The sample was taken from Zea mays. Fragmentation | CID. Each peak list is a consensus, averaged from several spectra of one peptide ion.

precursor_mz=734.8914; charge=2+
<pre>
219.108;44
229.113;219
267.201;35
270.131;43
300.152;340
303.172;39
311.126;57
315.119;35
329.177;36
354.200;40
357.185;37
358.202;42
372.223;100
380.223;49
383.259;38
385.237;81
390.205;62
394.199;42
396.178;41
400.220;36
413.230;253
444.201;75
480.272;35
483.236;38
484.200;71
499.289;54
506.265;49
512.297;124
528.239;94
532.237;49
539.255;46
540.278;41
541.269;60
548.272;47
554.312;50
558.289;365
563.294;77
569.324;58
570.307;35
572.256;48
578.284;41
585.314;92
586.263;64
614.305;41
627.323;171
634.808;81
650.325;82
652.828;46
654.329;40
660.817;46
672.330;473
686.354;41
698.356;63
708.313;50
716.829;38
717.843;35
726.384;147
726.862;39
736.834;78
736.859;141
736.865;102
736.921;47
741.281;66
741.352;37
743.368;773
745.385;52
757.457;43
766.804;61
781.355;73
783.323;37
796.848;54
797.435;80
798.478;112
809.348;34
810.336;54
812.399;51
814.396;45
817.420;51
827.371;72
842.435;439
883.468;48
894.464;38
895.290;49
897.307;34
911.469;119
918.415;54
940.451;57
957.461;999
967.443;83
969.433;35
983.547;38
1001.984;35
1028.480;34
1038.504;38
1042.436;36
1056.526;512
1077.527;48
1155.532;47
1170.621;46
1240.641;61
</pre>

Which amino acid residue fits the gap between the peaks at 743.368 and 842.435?
Between the peaks lies a gap of 99.067, matching valine (V), for which the residue mass is 99.068.

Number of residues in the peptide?
Residues: 14.

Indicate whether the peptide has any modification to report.
No, none to report.

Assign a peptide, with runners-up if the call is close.
VEALVDVANPASQR, confident, 99%

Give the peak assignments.
b2 (229.113), b3 (300.152), y2 (303.172), a4 (385.237), y3 (390.205), b4 (413.230), b5 (512.297), y5-H2O (540.278), y5-NH3 (541.269), y5 (558.289), y11++ (585.314), b6 (627.323), y6-H2O (654.329), y6 (672.330), b7 (726.384), y7 (743.368), b8 (797.435), y8 (842.435), a9 (883.468), b9 (911.469), y9 (957.461), y10-H2O (1038.504), y10 (1056.526), y12 (1240.641)

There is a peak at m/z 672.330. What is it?
m/z 672.330: y6, the last 6 residues (NPASQR), charge 1+.

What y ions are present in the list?
y2, y3, y5, y6, y7, y8, y9, y10, y11 and y12.

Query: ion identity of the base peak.
It is y9 at m/z 957.461: the last 9 residues (DVANPASQR), charge 1+.